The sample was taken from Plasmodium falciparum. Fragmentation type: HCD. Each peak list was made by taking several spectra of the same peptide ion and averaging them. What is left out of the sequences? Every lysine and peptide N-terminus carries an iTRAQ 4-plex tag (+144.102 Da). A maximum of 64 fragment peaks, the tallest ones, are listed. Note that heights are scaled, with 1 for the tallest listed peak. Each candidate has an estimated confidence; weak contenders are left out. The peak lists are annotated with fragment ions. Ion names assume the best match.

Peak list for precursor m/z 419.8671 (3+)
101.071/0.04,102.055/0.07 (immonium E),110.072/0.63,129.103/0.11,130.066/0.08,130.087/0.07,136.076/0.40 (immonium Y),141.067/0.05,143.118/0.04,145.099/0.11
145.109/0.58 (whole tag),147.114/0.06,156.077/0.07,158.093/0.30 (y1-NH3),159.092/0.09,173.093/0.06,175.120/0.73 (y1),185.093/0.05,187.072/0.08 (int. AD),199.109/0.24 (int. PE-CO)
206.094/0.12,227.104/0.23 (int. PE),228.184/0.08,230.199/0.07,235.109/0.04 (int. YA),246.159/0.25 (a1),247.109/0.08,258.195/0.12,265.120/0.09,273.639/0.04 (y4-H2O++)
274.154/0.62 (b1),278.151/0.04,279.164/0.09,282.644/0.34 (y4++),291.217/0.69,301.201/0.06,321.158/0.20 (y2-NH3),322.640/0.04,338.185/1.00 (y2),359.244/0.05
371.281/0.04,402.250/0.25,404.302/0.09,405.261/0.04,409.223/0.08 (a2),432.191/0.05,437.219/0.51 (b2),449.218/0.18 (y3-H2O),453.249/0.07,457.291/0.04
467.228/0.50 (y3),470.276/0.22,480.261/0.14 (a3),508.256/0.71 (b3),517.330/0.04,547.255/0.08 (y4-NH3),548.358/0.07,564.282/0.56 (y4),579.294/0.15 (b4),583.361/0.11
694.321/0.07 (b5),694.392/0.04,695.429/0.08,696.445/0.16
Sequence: EYAADPEYR
Est. probability: 99%
Molecular formula: C53[13C]3H80N13[15N]O19
Theoretical neutral mass: 1256.5795 Da
Cleavages seen: 8 of 8
Order not shown by the fragments: none